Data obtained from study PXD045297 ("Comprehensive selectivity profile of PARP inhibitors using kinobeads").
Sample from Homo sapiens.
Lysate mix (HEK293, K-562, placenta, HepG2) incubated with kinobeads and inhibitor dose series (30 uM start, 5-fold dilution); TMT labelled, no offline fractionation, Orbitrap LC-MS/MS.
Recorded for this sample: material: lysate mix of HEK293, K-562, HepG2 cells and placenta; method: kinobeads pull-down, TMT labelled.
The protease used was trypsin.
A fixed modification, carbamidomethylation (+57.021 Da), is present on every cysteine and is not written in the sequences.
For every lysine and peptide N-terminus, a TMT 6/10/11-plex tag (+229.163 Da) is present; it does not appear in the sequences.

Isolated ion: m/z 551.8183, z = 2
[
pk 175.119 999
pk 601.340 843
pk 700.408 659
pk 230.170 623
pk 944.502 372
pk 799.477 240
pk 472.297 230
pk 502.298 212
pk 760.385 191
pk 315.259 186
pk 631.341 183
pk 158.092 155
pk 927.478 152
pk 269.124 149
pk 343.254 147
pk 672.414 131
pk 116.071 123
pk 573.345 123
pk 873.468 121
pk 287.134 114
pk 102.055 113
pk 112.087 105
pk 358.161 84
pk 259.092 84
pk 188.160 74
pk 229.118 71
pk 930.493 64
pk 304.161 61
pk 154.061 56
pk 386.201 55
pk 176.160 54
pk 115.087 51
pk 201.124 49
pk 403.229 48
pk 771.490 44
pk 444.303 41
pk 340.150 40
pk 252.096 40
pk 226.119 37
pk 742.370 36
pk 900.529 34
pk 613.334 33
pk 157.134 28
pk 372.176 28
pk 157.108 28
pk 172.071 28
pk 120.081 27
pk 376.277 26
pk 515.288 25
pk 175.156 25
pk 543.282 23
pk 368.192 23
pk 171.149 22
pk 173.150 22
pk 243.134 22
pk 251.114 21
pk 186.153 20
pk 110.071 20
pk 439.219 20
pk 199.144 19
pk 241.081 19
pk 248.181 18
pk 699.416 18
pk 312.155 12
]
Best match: IEEVVER (confident, 99%)
Formula: C45[13C]4H84N11[15N]O16; Monoisotopic mass: 1101.6233 Da; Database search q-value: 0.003; Precursor neutral mass: 1101.622 Da; Order not shown by the fragments: none
Assignments: immonium E = 102.055, immonium R-17 = 112.087, y1-18 = 157.108, y1-17 = 158.092, int. VV-28 = 171.149, y1 = 175.119, int. VV = 199.144, int. EV-28 = 201.124, int. EV = 229.118, intact tag = 230.170, int. EE-18 = 241.081, int. EE = 259.092, y2-17 = 287.134, y2 = 304.161, a1 = 315.259, int. EEV-18 = 340.150, b1 = 343.254, int. EEV = 358.161, y3-17 = 386.201, y3 = 403.229, a2 = 444.303, b2 = 472.297, y4 = 502.298, a3 = 573.345, b3 = 601.340, y5-18 = 613.334, y5 = 631.341, a4 = 672.414, b4 = 700.408, y6-18 = 742.370, y6 = 760.385, b5 = 799.477